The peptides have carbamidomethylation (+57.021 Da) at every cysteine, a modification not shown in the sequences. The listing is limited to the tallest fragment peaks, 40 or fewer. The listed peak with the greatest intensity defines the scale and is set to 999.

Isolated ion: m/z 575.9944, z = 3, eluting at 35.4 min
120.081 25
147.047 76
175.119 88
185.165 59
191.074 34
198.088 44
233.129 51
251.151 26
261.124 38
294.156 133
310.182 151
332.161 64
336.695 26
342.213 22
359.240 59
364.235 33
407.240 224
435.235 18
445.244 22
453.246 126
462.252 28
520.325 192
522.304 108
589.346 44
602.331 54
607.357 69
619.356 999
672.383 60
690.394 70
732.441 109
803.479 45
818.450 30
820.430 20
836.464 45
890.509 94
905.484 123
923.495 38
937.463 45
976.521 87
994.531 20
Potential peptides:
1) (+43.01)-IHLISTQSAIPYALR | 0.85
PTMs: carbamylation on the N-terminus | Elemental formula: C78H128N22O22 | Calculated monoisotopic mass: 1724.9574 Da | Precursor error: +2.3 ppm | Intensity explained: 89% | From protein: Fibrinogen gamma chain (FGG, P02679) | Position in protein: 259-273 | Organism: Homo sapiens | Order not shown by the fragments: I1-H2, T6-Q7, A13-L14
Marked peaks:
y1: 175.119
int PY-28: 233.129
int HL: 251.151
int PY: 261.124
b2: 294.156
y5^2: 310.182
int PYA: 332.161
y3-17: 342.213
y3: 359.240
int HLI: 364.235
b3: 407.240
int AIPY: 445.244
b8-18^2: 453.246
b8^2: 462.252
b4: 520.325
y4: 522.304
b5-18: 589.346
y5-17: 602.331
b5: 607.357
y5: 619.356
b6-18: 690.394
y6: 732.441
y7: 803.479
b7-18: 818.450
b7: 836.464
y8: 890.509
b8-18: 905.484
b8: 923.495
b9-18: 976.521
b9: 994.531

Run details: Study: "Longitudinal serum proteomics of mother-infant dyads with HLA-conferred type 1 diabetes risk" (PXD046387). Organism(s): Homo sapiens. Conditions of this sample: material: cord blood serum; clinical group: HLA-conferred type 1 diabetes risk; time: birth. The proteins were cleaved with trypsin. Fragment spectra were generated by HCD and measured on Q Exactive HF.